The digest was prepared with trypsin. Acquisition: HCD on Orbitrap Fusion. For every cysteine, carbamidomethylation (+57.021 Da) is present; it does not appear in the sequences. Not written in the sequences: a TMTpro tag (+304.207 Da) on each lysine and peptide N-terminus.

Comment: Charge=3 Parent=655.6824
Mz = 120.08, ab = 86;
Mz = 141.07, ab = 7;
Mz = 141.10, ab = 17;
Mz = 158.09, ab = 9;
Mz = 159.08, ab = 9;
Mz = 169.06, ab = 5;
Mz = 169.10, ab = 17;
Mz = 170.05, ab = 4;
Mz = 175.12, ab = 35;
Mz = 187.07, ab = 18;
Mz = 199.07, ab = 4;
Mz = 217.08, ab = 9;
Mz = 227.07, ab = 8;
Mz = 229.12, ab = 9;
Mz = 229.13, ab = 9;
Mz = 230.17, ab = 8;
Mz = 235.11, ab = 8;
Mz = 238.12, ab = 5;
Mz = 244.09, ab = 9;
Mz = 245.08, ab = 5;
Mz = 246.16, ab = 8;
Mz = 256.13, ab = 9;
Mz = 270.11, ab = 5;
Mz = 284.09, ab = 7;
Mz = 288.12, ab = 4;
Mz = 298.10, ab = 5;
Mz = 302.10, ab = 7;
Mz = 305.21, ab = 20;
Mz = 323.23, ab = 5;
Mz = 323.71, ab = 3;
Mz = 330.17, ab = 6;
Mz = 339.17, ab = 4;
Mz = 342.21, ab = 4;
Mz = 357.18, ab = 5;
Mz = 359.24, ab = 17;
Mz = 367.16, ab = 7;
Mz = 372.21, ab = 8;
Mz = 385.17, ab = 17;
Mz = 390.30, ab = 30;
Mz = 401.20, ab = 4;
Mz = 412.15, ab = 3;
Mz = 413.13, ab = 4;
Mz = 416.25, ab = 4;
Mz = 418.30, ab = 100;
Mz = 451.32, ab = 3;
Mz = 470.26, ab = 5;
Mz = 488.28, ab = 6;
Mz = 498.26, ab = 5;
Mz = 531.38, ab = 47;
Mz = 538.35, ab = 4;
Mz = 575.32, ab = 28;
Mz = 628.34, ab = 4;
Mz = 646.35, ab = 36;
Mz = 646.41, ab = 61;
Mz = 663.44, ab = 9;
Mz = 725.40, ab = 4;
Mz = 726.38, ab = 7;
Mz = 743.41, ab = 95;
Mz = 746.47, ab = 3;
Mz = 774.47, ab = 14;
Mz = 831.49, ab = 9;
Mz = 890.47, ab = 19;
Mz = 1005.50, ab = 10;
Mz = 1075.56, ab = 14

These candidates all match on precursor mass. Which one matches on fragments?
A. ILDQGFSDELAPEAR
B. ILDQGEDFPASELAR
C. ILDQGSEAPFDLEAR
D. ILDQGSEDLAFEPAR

B

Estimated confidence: very strong
Annotation:
418.30	b1
743.41	y7
120.08	F immonium
646.41	b3
531.38	b2
646.35	y6
175.12	y1
390.30	a1
575.32	y5
305.21	whole tag
890.47	y8
187.07	int(GE)
169.10	int(PA)
141.10	int(PA-CO)
359.24	y3
385.17	int(PASE)
774.47	b4
1075.56	b7
1005.50	y9
256.13	int(PAS)
229.12	int(LD)
244.09	int(DQ)
217.08	int(SE)
159.08	int(AS)
229.13	y2-NH3
158.09	y1-NH3
831.49	b5
372.21	y7++
246.16	y2
227.07	int(ED-H2O)
302.10	int(GED)
141.07	int(AS-H2O)
726.38	y7-NH3
284.09	int(GED-H2O)
488.28	y4
330.17	int(SEL)
270.11	int(ASE-H2O)
238.12	int(PAS-H2O)
245.08	int(ED)
357.18	int(LDQ)
169.06	int(GE-H2O)
498.26	int(PASEL)
342.21	y3-NH3
288.12	int(ASE)
725.40	y7-H2O
628.34	y6-H2O
401.20	int(ASEL)
199.07	int(SE-H2O)
746.47	a4